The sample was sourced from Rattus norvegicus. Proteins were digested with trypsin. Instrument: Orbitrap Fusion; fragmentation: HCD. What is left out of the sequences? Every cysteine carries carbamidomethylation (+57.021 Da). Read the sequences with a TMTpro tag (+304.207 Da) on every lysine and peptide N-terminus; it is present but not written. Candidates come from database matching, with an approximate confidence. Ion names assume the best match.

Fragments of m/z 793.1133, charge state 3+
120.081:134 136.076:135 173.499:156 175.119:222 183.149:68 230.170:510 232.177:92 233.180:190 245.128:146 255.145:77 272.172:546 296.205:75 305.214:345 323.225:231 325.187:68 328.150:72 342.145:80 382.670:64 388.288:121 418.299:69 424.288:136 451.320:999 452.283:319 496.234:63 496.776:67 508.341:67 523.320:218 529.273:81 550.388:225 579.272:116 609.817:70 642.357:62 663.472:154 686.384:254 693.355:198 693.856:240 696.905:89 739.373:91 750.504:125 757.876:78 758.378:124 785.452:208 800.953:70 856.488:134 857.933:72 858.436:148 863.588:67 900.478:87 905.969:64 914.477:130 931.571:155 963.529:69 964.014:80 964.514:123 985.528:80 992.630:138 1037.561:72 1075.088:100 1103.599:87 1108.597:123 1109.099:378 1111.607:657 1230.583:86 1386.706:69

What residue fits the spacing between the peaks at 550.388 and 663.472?
Taking the difference yields 113.084, in agreement with leucine or isoleucine (L/I), residue mass 113.084.

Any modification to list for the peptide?
None to report.

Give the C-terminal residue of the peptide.
K (lysine).

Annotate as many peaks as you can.
y1 +K (451.320); y2 +V (550.388); y3 +L (663.472); y4 +S (750.504); y5 +L (863.588); y6 +E (992.630); y9++ +RED (696.905); y14++ (963.529); b1 +F (452.283); b2 +A (523.320); b3 +Y (686.384); b4 +V (785.452); b5 +A (856.488); b6 +E (985.528); b9++ +RED (693.355); b10++ +E (757.876); b12++ +LS (857.933); b13++ +L (914.477); b14++ +V (964.014); b13-NH3++ (905.969); a1 (424.288); immonium F (120.081); immonium Y (136.076); cleaved tag (305.214); b9++ isotope (693.856); b10++ isotope (758.378); b14++ isotope (964.514)

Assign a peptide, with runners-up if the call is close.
{"FAYVAEREDELSLVK": "99%"}

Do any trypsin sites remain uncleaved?
Cleavage was missed after R7, for a total of 1.

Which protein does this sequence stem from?
Cytoplasmic protein (Nck2, A6INR5), residues 120 to 134.

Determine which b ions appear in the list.
b1, b2, b3, b4, b5, b6, b9, b10, b12, b13 and b14.

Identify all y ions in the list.
y1, y2, y3, y4, y5, y6, y9 and y14.